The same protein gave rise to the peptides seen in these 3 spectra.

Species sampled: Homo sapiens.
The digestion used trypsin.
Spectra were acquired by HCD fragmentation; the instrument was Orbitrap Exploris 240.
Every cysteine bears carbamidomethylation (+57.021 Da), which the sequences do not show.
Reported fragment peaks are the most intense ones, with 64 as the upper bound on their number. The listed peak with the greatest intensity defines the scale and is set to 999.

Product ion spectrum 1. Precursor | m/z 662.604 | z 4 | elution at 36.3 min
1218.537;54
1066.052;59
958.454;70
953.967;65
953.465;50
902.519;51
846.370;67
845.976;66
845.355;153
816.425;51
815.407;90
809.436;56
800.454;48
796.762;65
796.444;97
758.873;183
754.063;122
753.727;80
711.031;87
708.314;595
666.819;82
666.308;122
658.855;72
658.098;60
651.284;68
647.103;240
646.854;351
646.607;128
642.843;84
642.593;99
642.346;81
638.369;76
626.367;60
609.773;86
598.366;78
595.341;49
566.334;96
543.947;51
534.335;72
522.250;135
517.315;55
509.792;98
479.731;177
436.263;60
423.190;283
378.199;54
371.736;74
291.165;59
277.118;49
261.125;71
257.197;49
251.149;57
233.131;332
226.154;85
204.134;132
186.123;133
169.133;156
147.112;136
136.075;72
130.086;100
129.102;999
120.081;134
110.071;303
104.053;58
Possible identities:
  M[Oxidation]LKKPKFELGKLMELHGEGSSSGK - 99%
Ion assignments:
1218.537;54 = y12
1066.052;59 = y20^2
958.454;70 = y10
953.967;65 = y18^2+i
953.465;50 = y18^2
902.519;51 = ?
846.370;67 = ?
845.976;66 = ?
845.355;153 = ?
816.425;51 = ?
815.407;90 = y16^2
809.436;56 = ?
800.454;48 = ?
796.762;65 = ?
796.444;97 = ?
758.873;183 = y15^2
754.063;122 = y21^3+i
753.727;80 = y21^3
711.031;87 = y20^3
708.314;595 = y8
666.819;82 = ?
666.308;122 = y13^2
658.855;72 = ?
658.098;60 = precursor-18^4
651.284;68 = y7
647.103;240 = precursor-64^4+2i
646.854;351 = precursor-64^4+i
646.607;128 = precursor-64^4
642.843;84 = ?
642.593;99 = ?
642.346;81 = ?
638.369;76 = ?
626.367;60 = ?
609.773;86 = y12^2
598.366;78 = ?
595.341;49 = ?
566.334;96 = b9^2
543.947;51 = y16^3
534.335;72 = ?
522.250;135 = y6
517.315;55 = b4
509.792;98 = b8^2
479.731;177 = y10^2
436.263;60 = b7-18^2
423.190;283 = y9^2
378.199;54 = y4
371.736;74 = b6^2
291.165;59 = y3
277.118;49 = internal-FE
261.125;71 = b2
257.197;49 = internal-KK
251.149;57 = internal-LH
233.131;332 = a2
226.154;85 = internal-KP
204.134;132 = y2
186.123;133 = y2-18
169.133;156 = ?
147.112;136 = y1
136.075;72 = ?
130.086;100 = y1-17
129.102;999 = y1-18
120.081;134 = imm. F
110.071;303 = imm. H
104.053;58 = imm. M

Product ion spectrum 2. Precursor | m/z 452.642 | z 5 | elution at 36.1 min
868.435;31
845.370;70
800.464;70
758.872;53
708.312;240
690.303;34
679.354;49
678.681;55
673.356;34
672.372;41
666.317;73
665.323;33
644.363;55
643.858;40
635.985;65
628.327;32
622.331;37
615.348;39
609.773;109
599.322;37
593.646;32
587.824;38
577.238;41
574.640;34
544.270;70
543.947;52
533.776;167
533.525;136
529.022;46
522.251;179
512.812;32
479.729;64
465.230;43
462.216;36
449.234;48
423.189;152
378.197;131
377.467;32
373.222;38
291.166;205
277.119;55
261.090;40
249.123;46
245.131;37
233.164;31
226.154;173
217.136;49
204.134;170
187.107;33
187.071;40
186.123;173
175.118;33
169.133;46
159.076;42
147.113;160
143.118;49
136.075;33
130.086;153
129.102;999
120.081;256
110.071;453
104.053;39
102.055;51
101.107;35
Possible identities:
  KPKFELGKLMELHGEGSSSGK - 99%
Ion assignments:
868.435;31 = ?
845.370;70 = y9
800.464;70 = b7
758.872;53 = y15^2
708.312;240 = y8
690.303;34 = y8-18
679.354;49 = ?
678.681;55 = y19^3
673.356;34 = ?
672.372;41 = internal-PKFELG
666.317;73 = y13^2
665.323;33 = ?
644.363;55 = ?
643.858;40 = ?
635.985;65 = y18^3
628.327;32 = ?
622.331;37 = ?
615.348;39 = internal-PKFEL
609.773;109 = y12^2
599.322;37 = ?
593.646;32 = ?
587.824;38 = ?
577.238;41 = ?
574.640;34 = ?
544.270;70 = ?
543.947;52 = y16^3
533.776;167 = ?
533.525;136 = ?
529.022;46 = ?
522.251;179 = y6
512.812;32 = b9-17^2
479.729;64 = y10^2
465.230;43 = y5
462.216;36 = ?
449.234;48 = precursor-17^5
423.189;152 = y9^2
378.197;131 = y4
377.467;32 = ?
373.222;38 = internal-PKF
291.166;205 = y3
277.119;55 = internal-FE
261.090;40 = internal-ME
249.123;46 = internal-FE-28
245.131;37 = internal-LM
233.164;31 = ?
226.154;173 = b2
217.136;49 = internal-LM-28
204.134;170 = y2
187.107;33 = y2-17
187.071;40 = internal-GE
186.123;173 = y2-18
175.118;33 = ?
169.133;46 = ?
159.076;42 = internal-GE-28
147.113;160 = y1
143.118;49 = ?
136.075;33 = ?
130.086;153 = y1-17
129.102;999 = y1-18
120.081;256 = imm. F
110.071;453 = imm. H
104.053;39 = imm. M
102.055;51 = imm. E
101.107;35 = a1

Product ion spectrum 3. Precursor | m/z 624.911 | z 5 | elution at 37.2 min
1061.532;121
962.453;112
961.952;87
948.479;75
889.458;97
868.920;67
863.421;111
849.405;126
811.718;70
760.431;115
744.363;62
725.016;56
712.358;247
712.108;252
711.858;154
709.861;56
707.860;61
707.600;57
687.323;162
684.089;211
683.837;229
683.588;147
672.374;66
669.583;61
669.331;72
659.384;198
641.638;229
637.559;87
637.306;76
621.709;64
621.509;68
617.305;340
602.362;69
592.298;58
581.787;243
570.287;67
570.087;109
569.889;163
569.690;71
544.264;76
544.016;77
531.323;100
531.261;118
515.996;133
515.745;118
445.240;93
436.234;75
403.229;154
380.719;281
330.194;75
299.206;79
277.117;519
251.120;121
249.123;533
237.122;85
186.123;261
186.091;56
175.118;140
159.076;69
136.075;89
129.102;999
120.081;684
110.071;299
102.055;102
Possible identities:
  FELGKLMELHGEGSSSGKATGDETGAKVER - 99%
Ion assignments:
1061.532;121 = ?
962.453;112 = y20^2+i
961.952;87 = y20^2
948.479;75 = b8
889.458;97 = ?
868.920;67 = y18^2
863.421;111 = ?
849.405;126 = y25^3
811.718;70 = y24^3
760.431;115 = y7
744.363;62 = ?
725.016;56 = y22^3
712.358;247 = b13-18^2
712.108;252 = ?
711.858;154 = ?
709.861;56 = y14^2
707.860;61 = ?
707.600;57 = ?
687.323;162 = y21^3
684.089;211 = ?
683.837;229 = b12-18^2
683.588;147 = ?
672.374;66 = ?
669.583;61 = ?
669.331;72 = ?
659.384;198 = y6
641.638;229 = y20^3
637.559;87 = ?
637.306;76 = ?
621.709;64 = precursor-17^5+i
621.509;68 = precursor-17^5
617.305;340 = y12^2
602.362;69 = y5
592.298;58 = ?
581.787;243 = y11^2
570.287;67 = y28^5+3i
570.087;109 = y28^5+2i
569.889;163 = y28^5+i
569.690;71 = y28^5
544.264;76 = ?
544.016;77 = ?
531.323;100 = y4
531.261;118 = y10^2
515.996;133 = ?
515.745;118 = ?
445.240;93 = y8^2
436.234;75 = y8-18^2
403.229;154 = y3
380.719;281 = y7^2
330.194;75 = y6^2
299.206;79 = internal-LGK
277.117;519 = b2
251.120;121 = ?
249.123;533 = a2
237.122;85 = ?
186.123;261 = internal-GK
186.091;56 = ?
175.118;140 = y1
159.076;69 = internal-TG
136.075;89 = ?
129.102;999 = ?
120.081;684 = imm. F
110.071;299 = imm. H
102.055;102 = imm. E

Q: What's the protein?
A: Small ribosomal subunit protein eS1 (RPS3A, P61247).

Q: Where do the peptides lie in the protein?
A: MLKKPKFELGKLMELHGEGSSSGK (217-240), KPKFELGKLMELHGEGSSSGK (220-240), FELGKLMELHGEGSSSGKATGDETGAKVER (223-252).

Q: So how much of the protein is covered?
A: Coverage by residue: 36 of 264 (14%).